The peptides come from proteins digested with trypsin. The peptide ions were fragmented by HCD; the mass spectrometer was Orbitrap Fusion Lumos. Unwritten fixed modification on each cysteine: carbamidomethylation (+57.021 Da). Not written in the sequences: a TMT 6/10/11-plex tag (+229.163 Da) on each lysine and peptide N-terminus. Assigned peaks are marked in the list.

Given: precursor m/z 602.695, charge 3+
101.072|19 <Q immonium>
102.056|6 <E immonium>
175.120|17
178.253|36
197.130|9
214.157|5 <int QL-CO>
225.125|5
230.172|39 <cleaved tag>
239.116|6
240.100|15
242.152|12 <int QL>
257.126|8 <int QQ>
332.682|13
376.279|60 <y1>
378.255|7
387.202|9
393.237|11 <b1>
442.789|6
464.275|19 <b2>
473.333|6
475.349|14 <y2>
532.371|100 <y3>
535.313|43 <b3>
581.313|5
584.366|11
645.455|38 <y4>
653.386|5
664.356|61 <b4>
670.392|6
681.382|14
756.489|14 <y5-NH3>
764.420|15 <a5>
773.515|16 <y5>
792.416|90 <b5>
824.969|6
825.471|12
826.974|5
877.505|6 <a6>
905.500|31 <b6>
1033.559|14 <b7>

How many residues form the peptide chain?
It contains 12 residues.

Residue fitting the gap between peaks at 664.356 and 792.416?
The match is glutamine (Q): gap 128.060, residue mass 128.059.

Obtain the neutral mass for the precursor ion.
1805.063 Da, which is the difference m/z − 1.00728 multiplied by 3.

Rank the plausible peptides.
- YAAEQLQQIGVK (prob. 99%)

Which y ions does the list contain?
y1, y2, y3, y4 and y5.